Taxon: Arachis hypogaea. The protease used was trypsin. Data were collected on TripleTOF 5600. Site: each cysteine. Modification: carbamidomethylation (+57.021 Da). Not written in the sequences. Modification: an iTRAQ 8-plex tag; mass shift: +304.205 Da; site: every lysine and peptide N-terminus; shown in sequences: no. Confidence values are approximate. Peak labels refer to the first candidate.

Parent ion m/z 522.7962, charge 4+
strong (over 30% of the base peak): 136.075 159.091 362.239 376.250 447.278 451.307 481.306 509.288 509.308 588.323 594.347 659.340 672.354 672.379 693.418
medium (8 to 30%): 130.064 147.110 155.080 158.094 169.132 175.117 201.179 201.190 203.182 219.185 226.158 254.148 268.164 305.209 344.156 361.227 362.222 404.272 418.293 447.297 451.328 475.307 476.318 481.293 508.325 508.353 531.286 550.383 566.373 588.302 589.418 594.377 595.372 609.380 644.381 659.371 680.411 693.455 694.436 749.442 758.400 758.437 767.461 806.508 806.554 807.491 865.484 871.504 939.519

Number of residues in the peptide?
A total of 14 residues.

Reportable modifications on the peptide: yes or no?
None to report.

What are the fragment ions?
immonium Y = 136.075 | immonium W = 159.091 | y1++ = 226.158 | int(GPV) = 254.148 | int(PLG) = 268.164 | cleaved tag = 305.209 | b1 = 362.239 | y1 = 451.307 | a2 = 481.306 | b2 = 509.308 | y3 = 609.380 | a3 = 644.381 | b3 = 672.354 | y4 = 680.411 | y5-H2O = 749.442 | y5 = 767.461 | b6 = 939.519

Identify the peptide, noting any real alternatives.
GFYPLGPVWSATGK
Match confidence: 99%
Next best: none close
Likely also present: AAFVLVAGGLGER/3 at m/z 521.97, with y1 = 175.117 | y5 = 531.286 | y7 = 659.340 | b4 = 693.418 | b5 = 806.508